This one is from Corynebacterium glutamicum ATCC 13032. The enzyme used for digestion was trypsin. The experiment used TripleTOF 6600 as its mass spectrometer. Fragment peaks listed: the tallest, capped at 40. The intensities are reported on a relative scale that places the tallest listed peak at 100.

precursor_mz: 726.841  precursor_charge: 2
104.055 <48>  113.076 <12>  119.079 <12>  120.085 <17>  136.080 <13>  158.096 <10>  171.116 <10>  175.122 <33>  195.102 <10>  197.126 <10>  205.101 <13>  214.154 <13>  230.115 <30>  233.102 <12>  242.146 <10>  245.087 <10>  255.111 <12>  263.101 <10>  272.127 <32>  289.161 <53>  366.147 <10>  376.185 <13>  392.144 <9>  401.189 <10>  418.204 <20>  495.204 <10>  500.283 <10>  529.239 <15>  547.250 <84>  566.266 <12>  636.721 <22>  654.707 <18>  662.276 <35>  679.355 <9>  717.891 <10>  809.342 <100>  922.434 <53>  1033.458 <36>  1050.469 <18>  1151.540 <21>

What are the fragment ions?
175.122 -> y1 +R, 289.161 -> y2 +N, 418.204 -> y3 +E, 547.250 -> y4 +E, 662.276 -> y5 +D, 809.342 -> y6 +F, 922.434 -> y7 +I, 1050.469 -> y8 +Q, 1151.540 -> y9 +T, 171.116 -> b2 +LG, 529.239 -> y4-H2O, 1033.458 -> y8-NH3, 230.115 -> internal TQ, 263.101 -> internal FD, 392.144 -> internal FDE, 104.055 -> imm M

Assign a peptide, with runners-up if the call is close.
LGMTQIFDEENR
How sure: very high, 99%

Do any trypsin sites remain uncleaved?
Zero missed sites.

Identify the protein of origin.
Large ribosomal subunit protein uL3 (rplC, Q8NT09), residues 14 to 25.

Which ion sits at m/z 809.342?
Ion y6 is the peak at m/z 809.342: the last 6 residues (FDEENR), charge 1+.

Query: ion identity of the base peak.
m/z 809.342, ion y6, the last 6 residues (FDEENR), charge 1+.